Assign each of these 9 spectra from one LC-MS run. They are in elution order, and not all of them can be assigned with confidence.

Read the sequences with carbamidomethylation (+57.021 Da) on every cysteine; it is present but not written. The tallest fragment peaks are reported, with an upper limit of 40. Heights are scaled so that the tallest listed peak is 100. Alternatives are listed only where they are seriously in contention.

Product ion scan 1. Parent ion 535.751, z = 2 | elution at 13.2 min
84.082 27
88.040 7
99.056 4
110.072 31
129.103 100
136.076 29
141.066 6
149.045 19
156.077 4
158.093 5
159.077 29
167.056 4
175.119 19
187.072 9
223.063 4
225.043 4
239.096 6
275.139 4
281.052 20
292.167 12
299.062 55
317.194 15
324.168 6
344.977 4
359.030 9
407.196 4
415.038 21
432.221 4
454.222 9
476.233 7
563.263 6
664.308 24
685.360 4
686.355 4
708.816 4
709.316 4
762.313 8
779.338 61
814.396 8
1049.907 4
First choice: none found

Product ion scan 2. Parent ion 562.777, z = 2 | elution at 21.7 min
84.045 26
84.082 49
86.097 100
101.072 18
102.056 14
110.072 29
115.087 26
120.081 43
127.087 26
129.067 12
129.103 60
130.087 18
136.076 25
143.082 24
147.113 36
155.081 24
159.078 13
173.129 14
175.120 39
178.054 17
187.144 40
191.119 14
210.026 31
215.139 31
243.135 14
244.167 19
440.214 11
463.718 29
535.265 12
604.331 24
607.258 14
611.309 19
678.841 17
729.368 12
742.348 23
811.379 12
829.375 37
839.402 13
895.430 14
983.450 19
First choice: no confident match

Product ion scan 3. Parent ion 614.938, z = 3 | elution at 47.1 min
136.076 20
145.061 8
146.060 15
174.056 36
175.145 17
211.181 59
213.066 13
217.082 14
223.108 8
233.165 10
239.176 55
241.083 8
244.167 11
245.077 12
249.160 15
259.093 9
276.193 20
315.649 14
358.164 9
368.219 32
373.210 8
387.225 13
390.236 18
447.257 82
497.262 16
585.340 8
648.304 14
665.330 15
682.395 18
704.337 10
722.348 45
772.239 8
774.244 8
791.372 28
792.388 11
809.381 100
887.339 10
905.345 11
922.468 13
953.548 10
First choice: no confident match

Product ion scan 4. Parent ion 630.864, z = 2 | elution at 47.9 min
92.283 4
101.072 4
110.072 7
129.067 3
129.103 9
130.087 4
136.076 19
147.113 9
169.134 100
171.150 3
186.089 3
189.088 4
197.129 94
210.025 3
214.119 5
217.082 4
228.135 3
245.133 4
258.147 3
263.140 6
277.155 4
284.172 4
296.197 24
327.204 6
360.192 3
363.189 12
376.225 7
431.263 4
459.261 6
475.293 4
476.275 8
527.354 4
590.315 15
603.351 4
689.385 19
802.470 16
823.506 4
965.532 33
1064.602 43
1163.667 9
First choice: not identified

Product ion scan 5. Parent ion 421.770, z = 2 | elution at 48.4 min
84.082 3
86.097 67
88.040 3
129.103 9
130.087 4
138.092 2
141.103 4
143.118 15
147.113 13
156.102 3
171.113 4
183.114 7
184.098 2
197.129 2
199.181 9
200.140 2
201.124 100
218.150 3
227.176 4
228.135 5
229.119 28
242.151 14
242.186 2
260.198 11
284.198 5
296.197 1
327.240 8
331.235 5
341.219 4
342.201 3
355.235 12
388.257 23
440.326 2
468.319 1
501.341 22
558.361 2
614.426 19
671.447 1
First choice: DLLIGALK (very high, 98%)
Theoretical neutral mass: 841.5273 Da
Cleavages seen: 6 of 7
Order not fixed by the main ion series: D1-L2
Labelled peaks: 147.113 = y1, 260.198 = y2, 331.235 = y3, 388.257 = y4, 501.341 = y5, 614.426 = y6, 229.119 = b2, 342.201 = b3, 129.103 = y1-H2O, 130.087 = y1-NH3, 242.186 = y2-H2O, 88.040 = a1, 201.124 = a2, 143.118 = int(IG-CO), 171.113 = int(IG), 199.181 = int(LL-CO), 227.176 = int(LL), 242.151 = int(IGA), 284.198 = int(LIG), 355.235 = int(LIGA), 84.082 = imm K-NH3, 86.097 = imm L/I

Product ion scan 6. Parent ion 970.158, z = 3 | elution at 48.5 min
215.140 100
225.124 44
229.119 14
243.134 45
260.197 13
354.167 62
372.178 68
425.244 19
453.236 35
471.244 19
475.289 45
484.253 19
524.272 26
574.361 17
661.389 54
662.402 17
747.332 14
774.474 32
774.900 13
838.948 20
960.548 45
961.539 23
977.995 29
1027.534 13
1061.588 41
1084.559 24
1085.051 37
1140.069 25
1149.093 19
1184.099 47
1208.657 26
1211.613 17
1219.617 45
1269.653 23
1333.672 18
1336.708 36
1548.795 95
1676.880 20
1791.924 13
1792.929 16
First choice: unidentified

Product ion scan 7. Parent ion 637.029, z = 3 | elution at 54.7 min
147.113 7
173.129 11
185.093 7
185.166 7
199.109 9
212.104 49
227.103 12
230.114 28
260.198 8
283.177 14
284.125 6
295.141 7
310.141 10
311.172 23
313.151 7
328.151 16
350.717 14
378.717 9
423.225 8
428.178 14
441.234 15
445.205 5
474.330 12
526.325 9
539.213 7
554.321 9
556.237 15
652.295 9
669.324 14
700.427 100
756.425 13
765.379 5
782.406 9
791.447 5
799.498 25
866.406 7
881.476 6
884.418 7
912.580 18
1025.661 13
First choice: unknown

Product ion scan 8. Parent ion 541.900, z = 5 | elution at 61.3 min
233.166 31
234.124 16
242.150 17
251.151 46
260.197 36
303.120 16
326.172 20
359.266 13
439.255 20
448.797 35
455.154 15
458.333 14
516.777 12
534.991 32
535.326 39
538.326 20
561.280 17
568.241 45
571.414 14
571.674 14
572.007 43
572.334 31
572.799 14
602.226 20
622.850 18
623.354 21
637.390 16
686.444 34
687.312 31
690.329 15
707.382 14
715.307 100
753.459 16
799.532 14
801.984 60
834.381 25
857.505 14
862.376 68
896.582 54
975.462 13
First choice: unidentified

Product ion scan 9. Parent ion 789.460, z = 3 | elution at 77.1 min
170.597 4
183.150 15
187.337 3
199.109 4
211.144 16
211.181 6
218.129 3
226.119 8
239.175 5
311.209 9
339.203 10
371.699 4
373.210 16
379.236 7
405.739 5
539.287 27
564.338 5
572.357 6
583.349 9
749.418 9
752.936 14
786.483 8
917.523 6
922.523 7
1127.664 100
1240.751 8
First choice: no peptide assigned
Some peaks fit a peptide that may have been co-isolated: GAPIIPLMLTAIAAAR (2+, m/z 789.97): 226.119 = b3, 339.203 = b4, 786.483 = y8, 917.523 = y9, 1127.664 = y11, 1240.751 = y12

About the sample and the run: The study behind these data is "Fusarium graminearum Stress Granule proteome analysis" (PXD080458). The sample is from Fusarium graminearum. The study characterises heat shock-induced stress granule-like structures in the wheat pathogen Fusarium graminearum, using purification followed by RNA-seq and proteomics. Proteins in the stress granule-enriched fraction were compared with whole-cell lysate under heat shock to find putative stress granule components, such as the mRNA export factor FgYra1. The protease used was trypsin. The peptides were measured on Q Exactive.